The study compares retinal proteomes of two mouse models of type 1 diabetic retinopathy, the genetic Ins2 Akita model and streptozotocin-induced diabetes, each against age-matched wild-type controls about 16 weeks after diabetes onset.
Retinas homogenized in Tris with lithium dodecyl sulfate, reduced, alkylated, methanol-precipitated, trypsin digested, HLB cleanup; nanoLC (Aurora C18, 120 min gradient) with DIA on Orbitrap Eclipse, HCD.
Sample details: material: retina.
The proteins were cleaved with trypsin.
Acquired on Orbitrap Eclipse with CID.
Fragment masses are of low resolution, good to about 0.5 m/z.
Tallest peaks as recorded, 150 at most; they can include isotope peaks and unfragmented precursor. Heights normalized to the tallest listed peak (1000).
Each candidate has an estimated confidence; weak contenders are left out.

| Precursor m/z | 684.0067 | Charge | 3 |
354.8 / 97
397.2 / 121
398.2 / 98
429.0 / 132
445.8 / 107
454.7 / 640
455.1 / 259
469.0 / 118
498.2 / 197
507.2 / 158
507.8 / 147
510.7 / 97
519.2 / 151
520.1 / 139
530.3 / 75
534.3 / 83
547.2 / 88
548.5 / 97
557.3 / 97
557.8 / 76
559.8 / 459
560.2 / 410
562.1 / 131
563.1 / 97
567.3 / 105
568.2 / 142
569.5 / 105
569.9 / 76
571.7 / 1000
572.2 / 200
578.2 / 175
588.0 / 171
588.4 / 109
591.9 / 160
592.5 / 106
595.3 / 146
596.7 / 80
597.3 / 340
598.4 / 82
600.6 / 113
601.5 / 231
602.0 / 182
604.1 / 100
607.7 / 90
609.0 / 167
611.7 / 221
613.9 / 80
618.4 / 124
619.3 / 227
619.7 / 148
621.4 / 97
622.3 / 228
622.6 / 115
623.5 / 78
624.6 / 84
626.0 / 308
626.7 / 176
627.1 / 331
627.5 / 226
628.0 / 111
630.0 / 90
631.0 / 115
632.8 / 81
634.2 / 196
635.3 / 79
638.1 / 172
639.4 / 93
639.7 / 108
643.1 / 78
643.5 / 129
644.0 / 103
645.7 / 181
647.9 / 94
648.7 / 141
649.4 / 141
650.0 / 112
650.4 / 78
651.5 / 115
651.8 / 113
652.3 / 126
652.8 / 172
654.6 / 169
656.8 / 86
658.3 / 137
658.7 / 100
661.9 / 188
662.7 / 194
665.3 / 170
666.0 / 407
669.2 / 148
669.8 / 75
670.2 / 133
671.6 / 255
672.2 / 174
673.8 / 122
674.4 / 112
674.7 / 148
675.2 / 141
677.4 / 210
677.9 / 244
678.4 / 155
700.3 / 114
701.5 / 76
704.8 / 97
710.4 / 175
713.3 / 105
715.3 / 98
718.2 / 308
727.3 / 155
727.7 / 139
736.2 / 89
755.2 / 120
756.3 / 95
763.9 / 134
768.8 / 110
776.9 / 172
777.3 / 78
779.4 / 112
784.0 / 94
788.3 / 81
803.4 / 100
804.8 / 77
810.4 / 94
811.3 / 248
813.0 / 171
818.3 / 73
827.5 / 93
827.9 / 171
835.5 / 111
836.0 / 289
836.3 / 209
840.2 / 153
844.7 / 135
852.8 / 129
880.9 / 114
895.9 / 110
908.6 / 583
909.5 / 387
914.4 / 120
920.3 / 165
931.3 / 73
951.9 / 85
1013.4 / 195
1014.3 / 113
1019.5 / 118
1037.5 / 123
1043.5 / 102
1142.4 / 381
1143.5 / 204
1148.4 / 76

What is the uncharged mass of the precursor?
It is 2048.998 Da, since (m/z − 1.00728) × 3 gives that value.

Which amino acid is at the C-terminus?
Histidine [H].

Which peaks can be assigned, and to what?
397.2 y4; 498.2 y5 +T; 597.3 y6 +V; 710.4 y7 +I; 811.3 y8 +T; 908.6 y9 +P; 454.7 y9++; 1037.5 y10 +E; 914.4 b8; 1013.4 b9 +V; 1142.4 b10 +E; 571.7 b10++; 777.3 b14++; 827.5 b15++ +T; 818.3 b15-H2O++; 598.4 y6 13C; 909.5 y9 13C; 1014.3 b9 13C; 1143.5 b10 13C

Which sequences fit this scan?
VMDHPGNYVEPTIVTGLAH (prob. 99%)

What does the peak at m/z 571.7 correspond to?
The annotation at m/z 571.7 is b10++, which stands for the first 10 residues (VMDHPGNYVE), charge 2+.

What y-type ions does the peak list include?
y4, y5, y6, y7, y8, y9 and y10.

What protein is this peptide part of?
Alpha-aminoadipic semialdehyde dehydrogenase (Aldh7a1, Q9DBF1), residues 401 to 419.

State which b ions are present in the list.
b8, b9, b10, b14 and b15.